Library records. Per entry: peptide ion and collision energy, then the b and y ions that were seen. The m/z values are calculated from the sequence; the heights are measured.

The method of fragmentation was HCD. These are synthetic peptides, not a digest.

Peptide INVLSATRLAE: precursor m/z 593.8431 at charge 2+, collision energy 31
148.060  4 "y1"
219.098  3 "y2"
228.134  96 "b2"
327.203  53 "b3"
428.256  2 "b8^2"
440.287  3 "b4"
488.283  4 "y4"
527.319  2 "b5"
589.330  12 "y5"
660.367  32 "y6"
747.400  100 "y7"
855.505  1 "b8"
860.484  64 "y8"
959.552  36 "y9"
968.589  2 "b9"
1039.626  2 "b10"
1073.595  11 "y10"

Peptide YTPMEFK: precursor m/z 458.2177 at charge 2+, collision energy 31
147.113  14 "y1"
265.118  23 "b2"
294.181  36 "y2"
326.162  51 "y5^2"
423.224  16 "y3"
554.264  28 "y4"
651.317  100 "y5"
752.365  7 "y6"

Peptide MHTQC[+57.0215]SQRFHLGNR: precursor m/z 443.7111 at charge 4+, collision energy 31
175.119  23 "y1"
230.137  10 "y4^2"
269.107  73 "b2"
289.162  5 "y2"
298.667  7 "y5^2"
346.183  87 "y3"
370.154  5 "b3"
372.201  5 "y6^2"
425.544  6 "y10^3"
450.252  8 "y7^2"
459.267  59 "y4"
468.230  8 "y11^3"
476.220  3 "b11^3"
498.213  2 "b4"
501.913  32 "y12^3"
514.281  15 "y8^2"
515.221  8 "b8^2"
547.599  39 "y13^3"
557.797  38 "y9^2"
588.755  9 "b9^2"
596.326  9 "y5"
637.812  100 "y10^2"
657.285  6 "b10^2"
701.841  29 "y11^2"
752.365  27 "y12^2"
1176.504  3 "b9"

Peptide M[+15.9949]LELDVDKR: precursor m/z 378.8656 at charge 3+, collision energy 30
152.111  6 "y2^2"
175.119  35 "y1"
209.624  7 "y3^2"
259.158  41 "y4^2"
261.127  7 "b2"
303.214  100 "y2"
316.672  14 "y5^2"
373.214  14 "y6^2"
390.169  5 "b3"
418.241  66 "y3"
437.735  6 "y7^2"
517.309  20 "y4"
632.336  36 "y5"
745.420  12 "y6"
874.463  3 "y7"

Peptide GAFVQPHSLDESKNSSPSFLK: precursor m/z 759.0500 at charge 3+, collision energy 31
129.066  3 "b2"
147.113  11 "y1"
260.197  9 "y2"
276.134  72 "b3"
375.203  32 "b4"
407.265  5 "y3"
494.297  1 "y4"
503.261  5 "b5"
504.280  5 "y9^2"
547.796  5 "y10^2"
591.350  23 "y5"
612.317  4 "y11^2"
669.830  1 "y12^2"
678.382  8 "y6"
726.372  3 "y13^2"
737.373  2 "b7"
755.868  1 "b14^2"
765.414  13 "y7"
769.888  13 "y14^2"
799.384  2 "b15^2"
838.418  31 "y15^2"
879.457  31 "y8"
886.944  100 "y16^2"
934.942  2 "b18^2"
937.489  2 "b9"
950.974  5 "y17^2"
1000.508  9 "y18^2"
1007.552  4 "y9"
1052.516  4 "b10"
1074.042  5 "y19^2"
1094.584  5 "y10"
1181.559  4 "b11"
1223.627  5 "y11"
1268.591  4 "b12"
1338.654  5 "y12"
1451.738  4 "y13"
1538.770  10 "y14"
1675.829  2 "y15"

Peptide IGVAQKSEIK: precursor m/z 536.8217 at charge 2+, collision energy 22
147.113  43 "y1"
171.113  14 "b2"
260.197  100 "y2"
270.181  21 "b3"
341.218  7 "b4"
402.235  21 "y7^2"
451.769  43 "y8^2"
469.277  7 "b5"
476.271  14 "y4"
480.280  71 "y9^2"
604.366  14 "y5"
732.425  21 "y6"
803.462  36 "y7"
813.446  79 "b8"
926.531  29 "b9"
959.552  7 "y9"

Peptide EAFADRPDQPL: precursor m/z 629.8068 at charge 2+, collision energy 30
132.102  4 "y1"
201.087  15 "b2"
229.155  100 "y2"
348.155  6 "b3"
419.193  2 "b4"
529.767  1 "y9^2"
569.293  2 "y5"
690.321  4 "b6"
725.394  4 "y6"
840.421  11 "y7"
911.458  20 "y8"
1030.459  41 "b9"
1058.526  16 "y9"

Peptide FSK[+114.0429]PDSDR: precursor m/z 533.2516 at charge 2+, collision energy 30
175.119  4 "y1"
235.108  3 "b2"
377.178  9 "y3"
416.201  27 "y6^2"
459.717  13 "y7^2"
477.246  21 "b3"
492.205  3 "y4"
589.258  100 "y5"
831.396  10 "y6"
918.428  7 "y7"

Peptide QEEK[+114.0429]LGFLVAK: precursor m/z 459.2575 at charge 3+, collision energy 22
147.113  6 "y1"
215.655  2 "y4^2"
218.150  9 "y2"
258.108  3 "b2"
289.189  8 "y5^2"
315.148  4 "b4^2"
317.218  17 "y3"
317.700  7 "y6^2"
371.690  16 "b5^2"
374.242  5 "y7^2"
387.151  3 "b3"
400.201  4 "b6^2"
430.302  28 "y4"
473.735  3 "b7^2"
495.311  5 "y8^2"
530.277  3 "b8^2"
559.832  5 "y9^2"
577.371  26 "y5"
579.811  1 "b9^2"
624.353  3 "y10^2"
629.289  3 "b4"
634.392  100 "y6"
742.373  2 "b5"
747.476  10 "y7"

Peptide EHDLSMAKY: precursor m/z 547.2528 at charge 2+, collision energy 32
182.081  54 "y1"
267.109  100 "b2"
310.176  86 "y2"
381.213  27 "y3"
382.136  70 "b3"
456.716  30 "b8^2"
482.731  34 "y8^2"
495.220  28 "b4"
512.254  12 "y4"
582.252  42 "b5"
599.286  26 "y5"
712.370  15 "y6"
713.292  25 "b6"
784.329  46 "b7"
827.397  47 "y7"
912.424  6 "b8"

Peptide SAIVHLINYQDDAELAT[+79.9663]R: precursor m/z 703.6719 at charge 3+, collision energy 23
159.076  8 "b2"
175.119  11 "y1"
272.160  10 "b3"
424.753  11 "b8^2"
427.170  29 "y3"
485.698  10 "y8^2"
506.285  36 "b9^2"
540.254  38 "y4"
549.727  16 "y9^2"
570.314  37 "b10^2"
621.372  13 "b6"
627.828  21 "b11^2"
631.258  28 "y10^2"
669.297  39 "y5"
685.341  74 "b12^2"
688.280  19 "y11^2"
720.859  23 "b13^2"
734.456  54 "b7"
740.334  25 "y6"
785.381  37 "b14^2"
848.499  75 "b8"
855.361  39 "y7"
970.388  100 "y8"
975.970  14 "y16^2"
1011.562  41 "b9"
1098.446  15 "y9"
1139.621  12 "b10"

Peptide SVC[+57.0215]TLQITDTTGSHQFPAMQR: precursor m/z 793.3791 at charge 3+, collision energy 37
175.119  25 "y1"
187.108  40 "b2"
505.255  16 "y4"
602.308  100 "y5"
680.825  17 "y12^2"
749.376  52 "y6"
788.862  17 "y14^2"
845.404  11 "y15^2"
877.435  34 "y7"
1014.494  32 "y8"
1101.526  17 "y9"
1158.547  24 "y10"
1259.595  23 "y11"
1360.643  20 "y12"
1475.670  14 "y13"
1576.717  21 "y14"

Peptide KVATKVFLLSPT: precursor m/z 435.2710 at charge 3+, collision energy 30
120.066  8 "y1"
217.118  100 "y2"
228.171  8 "b2"
299.208  7 "b3"
304.150  7 "y3"
314.213  7 "b6^2"
387.747  4 "b7^2"
400.255  18 "b4"
444.289  10 "b8^2"
500.831  6 "b9^2"
528.350  14 "b5"
544.347  8 "b10^2"
627.419  6 "b6"
774.487  5 "b7"
887.571  5 "b8"